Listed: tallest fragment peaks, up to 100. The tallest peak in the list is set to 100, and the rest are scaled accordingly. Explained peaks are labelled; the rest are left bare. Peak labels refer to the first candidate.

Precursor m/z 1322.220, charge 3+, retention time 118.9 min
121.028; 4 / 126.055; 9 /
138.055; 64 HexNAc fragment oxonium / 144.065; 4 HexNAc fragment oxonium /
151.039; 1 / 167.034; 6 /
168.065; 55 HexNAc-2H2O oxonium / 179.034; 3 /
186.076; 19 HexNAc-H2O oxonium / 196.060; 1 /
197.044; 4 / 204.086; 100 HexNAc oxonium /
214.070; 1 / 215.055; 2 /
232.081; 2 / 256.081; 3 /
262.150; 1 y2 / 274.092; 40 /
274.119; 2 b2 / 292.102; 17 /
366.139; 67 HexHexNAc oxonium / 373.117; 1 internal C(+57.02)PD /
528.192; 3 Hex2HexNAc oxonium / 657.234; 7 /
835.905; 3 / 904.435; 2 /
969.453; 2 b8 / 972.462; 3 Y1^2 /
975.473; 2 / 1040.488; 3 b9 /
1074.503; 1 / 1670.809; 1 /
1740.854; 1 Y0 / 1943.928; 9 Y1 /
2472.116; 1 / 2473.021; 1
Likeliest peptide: LC(+57.02)PDC(+57.02)PLLAPLNDSR with an N-glycan of about 2223 Da, composition not settled, taking the precursor as the M+1 isotope peak
Estimated confidence: 90%
Runners-up: n/a
Precursor neutral mass: 3963.638 Da

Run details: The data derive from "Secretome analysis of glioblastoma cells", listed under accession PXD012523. The sample was prepared from Homo sapiens. Experimental condition: strain: LN308 glioblastoma cell line; material: conditioned medium (secretome); medium: serum-free DMEM; extract: ethanol-precipitated proteins, tryptic digest. Digested with trypsin. Spectra from Q Exactive, fragmentation method HCD.